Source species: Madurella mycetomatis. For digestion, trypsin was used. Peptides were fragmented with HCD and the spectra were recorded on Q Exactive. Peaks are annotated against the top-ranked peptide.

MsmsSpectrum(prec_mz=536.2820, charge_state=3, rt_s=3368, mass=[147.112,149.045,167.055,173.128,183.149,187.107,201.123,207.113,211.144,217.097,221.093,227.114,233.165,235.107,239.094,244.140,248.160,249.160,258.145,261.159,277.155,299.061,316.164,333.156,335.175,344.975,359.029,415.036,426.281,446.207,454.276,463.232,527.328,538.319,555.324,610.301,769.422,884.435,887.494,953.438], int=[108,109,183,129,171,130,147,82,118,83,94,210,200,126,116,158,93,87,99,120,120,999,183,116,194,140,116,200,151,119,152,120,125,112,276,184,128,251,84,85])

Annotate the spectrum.
147.112 is y1, 335.175 is y3, 463.232 is y4, 610.301 is y5, 953.438 is y8, 244.140 is b2, 454.276 is b4, 555.324 is b5, 769.422 is b7, 446.207 is y4-NH3, 227.114 is b2-NH3, 426.281 is a4, 527.328 is a5, 333.156 is int. FQG

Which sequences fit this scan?
SRPITVDDLFQGMK
Match confidence: confident

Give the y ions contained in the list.
y1, y3, y4, y5 and y8.